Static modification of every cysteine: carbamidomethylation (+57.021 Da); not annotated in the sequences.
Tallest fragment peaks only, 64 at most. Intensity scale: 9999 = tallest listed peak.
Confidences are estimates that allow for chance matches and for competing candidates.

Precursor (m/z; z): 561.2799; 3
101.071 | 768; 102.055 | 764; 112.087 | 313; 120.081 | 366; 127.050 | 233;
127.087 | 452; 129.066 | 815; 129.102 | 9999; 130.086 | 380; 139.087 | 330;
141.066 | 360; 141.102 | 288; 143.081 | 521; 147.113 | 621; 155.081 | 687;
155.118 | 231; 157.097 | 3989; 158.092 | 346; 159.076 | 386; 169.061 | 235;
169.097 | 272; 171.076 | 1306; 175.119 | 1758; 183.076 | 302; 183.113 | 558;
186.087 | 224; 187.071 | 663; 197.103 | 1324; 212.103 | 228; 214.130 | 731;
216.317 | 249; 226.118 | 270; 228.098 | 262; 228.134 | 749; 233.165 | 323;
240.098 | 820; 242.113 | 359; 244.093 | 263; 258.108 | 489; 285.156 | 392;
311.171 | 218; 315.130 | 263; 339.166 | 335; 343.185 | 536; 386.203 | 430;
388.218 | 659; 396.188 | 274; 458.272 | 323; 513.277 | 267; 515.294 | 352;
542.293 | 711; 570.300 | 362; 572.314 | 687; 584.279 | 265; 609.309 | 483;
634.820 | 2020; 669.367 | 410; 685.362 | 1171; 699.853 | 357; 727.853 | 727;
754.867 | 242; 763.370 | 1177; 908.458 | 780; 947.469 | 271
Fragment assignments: y1 at 175.119; y4 at 458.272; y5 at 515.294; y6 at 572.314; y7 at 685.362; y7^2 at 343.185; y13^2 at 634.820; y15^2 at 727.853; y16^2 at 763.370; b2 at 157.097; b3 at 228.134; b4 at 285.156; b13^2 at 584.279; y1-NH3 at 158.092; b2-H2O at 139.087; b5-H2O at 396.188; a2 at 129.102; int(AG-CO) at 101.071; int(PG-CO) at 127.087; int(AG) at 129.066; int(GT-H2O) at 141.066; int(P[Oxidation]G-CO) at 143.081; int(PG) at 155.081; int(GT) at 159.076; int(GE-H2O) at 169.061; int(P[Oxidation]G) at 171.076; int(GE) at 187.071; int(GR) at 214.130; int(P[Oxidation]GG) at 228.098; int(AGE-H2O) at 240.098; int(AGE) at 258.108; E immonium at 102.055; R-NH3 immonium at 112.087
Best candidate: GVAGEPGRDGTP[Oxidation]GGP[Oxidation]GIR (70%)
Measured neutral mass: 1680.818 Da

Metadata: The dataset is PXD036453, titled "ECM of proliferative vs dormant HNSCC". Species listed for the study: Homo sapiens and Mus musculus. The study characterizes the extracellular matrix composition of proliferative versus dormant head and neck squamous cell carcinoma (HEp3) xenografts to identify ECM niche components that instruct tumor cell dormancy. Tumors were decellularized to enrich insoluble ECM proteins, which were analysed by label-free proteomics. The sample: strain: HEp3; material: tumor xenograft; health: head and neck squamous cell carcinoma; tumor state: proliferative; extract: decellularized ECM-enriched insoluble fraction. Protein digestion was performed with trypsin. Instrument for these spectra: LTQ Orbitrap Velos.